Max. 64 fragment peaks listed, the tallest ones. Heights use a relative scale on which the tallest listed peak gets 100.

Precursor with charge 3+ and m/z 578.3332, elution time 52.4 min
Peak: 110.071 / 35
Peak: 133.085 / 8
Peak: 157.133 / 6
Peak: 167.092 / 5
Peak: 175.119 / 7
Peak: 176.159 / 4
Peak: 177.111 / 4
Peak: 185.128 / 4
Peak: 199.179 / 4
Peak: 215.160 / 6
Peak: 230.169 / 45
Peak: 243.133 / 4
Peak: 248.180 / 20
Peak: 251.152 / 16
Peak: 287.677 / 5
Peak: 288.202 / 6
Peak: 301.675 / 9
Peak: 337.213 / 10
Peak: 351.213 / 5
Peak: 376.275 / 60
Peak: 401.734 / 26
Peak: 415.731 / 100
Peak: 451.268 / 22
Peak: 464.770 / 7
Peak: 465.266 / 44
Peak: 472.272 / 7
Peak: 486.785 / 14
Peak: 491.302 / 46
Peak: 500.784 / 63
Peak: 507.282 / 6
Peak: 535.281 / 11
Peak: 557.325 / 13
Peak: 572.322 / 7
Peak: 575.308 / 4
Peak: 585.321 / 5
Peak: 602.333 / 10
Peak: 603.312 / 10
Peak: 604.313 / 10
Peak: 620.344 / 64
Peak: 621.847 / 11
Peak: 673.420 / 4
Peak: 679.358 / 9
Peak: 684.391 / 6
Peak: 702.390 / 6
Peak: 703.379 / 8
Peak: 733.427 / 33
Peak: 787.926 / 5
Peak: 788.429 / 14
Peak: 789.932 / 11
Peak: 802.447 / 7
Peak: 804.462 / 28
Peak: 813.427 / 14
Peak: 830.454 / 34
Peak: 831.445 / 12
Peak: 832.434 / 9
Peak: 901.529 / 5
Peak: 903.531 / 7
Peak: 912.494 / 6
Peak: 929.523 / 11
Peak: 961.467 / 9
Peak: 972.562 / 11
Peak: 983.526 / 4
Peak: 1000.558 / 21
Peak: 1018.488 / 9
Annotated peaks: 157.13 [internal-AL-CO], 185.13 [internal-AL], 230.17 [intact tag], 243.13 [internal-LE], 251.15 [b2^2], 301.68 [b3^2], 351.21 [b4^2], 376.28 [y1], 415.73 [b5^2], 465.27 [b6^2], 491.30 [y2], 500.78 [b7^2], 557.33 [b8^2], 572.32 [p-H2O^3], 585.32 [b3-NH3], 602.33 [y3-H2O], 603.31 [y3-NH3], 620.34 [y3], 621.85 [b9^2], 679.36 [b10^2], 684.39 [b4-NH3], 733.43 [y4], 804.46 [y5], 813.43 [b5-NH3], 830.45 [b5], 901.53 [a6], 903.53 [y6], 912.49 [b6-NH3], 929.52 [b6], 972.56 [a7], 983.53 [b7-NH3], 1000.56 [b7]
Possible identities:
1) [TMT6plex]-RDTVEVALEDK[TMT6plex] (prob. 0.99)
Modifications: a TMT 6/10/11-plex tag on the N-terminus and a TMT 6/10/11-plex tag on K11
Chemical formula: C69[13C]8H131N17[15N]2O25
Monoisotopic mass: 1731.9773 Da
Precursor neutral mass: 1731.978 Da
Order taken from the database: R1-D2

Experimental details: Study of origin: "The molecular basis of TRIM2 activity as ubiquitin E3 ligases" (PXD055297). Organisms in this study: Homo sapiens and Mus musculus. The proteins had been digested by trypsin. Fragmentation was carried out by HCD.